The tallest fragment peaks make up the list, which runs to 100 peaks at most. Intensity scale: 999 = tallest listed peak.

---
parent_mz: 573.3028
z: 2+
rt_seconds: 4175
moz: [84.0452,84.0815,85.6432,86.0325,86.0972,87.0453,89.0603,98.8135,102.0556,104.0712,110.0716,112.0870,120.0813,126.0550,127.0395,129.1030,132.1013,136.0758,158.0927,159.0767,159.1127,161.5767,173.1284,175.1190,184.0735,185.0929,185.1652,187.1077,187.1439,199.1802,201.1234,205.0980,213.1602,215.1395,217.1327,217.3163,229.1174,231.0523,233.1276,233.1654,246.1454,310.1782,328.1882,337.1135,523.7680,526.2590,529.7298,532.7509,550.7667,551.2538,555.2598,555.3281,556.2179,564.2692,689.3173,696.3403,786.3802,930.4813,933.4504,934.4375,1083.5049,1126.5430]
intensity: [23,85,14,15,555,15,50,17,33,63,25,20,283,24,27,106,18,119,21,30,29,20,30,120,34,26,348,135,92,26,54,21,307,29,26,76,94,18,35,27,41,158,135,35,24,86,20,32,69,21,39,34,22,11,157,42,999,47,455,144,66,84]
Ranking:
#1 IVFPYSYTR: 0.98
PTMs: none
Error: -0.6 ppm
Share of listed intensity explained: 60%
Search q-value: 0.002
Protein's organism: Homo sapiens
Order taken from the database: I1-V2, S6-T8
Fragment assignments:
immonium L/I 86.0972
immonium R-NH3 112.0870
immonium F 120.0813
immonium Y 136.0758
y1-NH3 158.0927
y1 175.1190
a2 185.1652
b2 213.1602
y4 526.2590
y5 689.3173
y6 786.3802
y7 933.4504

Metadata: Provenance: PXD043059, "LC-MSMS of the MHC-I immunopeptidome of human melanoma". Biological source: Homo sapiens. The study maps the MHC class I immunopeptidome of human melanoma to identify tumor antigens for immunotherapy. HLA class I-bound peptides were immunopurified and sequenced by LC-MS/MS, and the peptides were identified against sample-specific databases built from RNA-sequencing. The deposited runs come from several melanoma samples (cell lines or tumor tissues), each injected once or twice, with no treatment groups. No protease was added before measurement. The mass spectrometer was orbitrap.